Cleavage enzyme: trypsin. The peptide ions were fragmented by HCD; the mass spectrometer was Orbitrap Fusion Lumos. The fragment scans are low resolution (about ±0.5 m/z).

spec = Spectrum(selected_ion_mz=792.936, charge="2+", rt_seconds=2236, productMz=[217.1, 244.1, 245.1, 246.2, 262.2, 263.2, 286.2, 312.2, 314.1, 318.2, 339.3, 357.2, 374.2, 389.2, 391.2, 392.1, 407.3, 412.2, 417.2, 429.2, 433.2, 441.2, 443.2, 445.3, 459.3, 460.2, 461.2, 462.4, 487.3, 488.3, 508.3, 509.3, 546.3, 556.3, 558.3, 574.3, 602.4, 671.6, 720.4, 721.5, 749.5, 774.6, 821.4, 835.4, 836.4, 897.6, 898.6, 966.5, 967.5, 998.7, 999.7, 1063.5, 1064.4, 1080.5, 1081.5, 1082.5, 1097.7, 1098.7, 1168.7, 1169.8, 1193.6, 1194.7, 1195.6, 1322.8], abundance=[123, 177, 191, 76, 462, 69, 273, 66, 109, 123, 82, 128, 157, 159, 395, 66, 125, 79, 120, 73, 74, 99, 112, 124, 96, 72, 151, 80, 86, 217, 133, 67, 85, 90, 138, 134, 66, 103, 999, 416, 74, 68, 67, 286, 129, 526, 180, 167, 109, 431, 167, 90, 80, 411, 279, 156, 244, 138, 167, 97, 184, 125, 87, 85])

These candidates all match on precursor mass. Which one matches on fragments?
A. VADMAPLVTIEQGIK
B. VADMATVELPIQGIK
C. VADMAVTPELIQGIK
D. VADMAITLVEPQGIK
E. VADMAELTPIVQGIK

C; VADMAVTPELIQGIK. Matched b and y ions per candidate: 8 for A, 8 for B, 10 for C, 7 for D and 6 for E.

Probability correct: 0.99
Identified fragments: 286.2 b(3) | 389.2 a(4) | 417.2 b(4) | 445.3 y(4) | 488.3 b(5) | 558.3 y(5) | 671.6 y(6) | 897.6 y(8) | 898.6 y(8) isotope | 998.7 y(9) | 999.7 y(9) isotope | 1097.7 y(10) | 1098.7 y(10) isotope | 1168.7 y(11) | 1169.8 y(11) isotope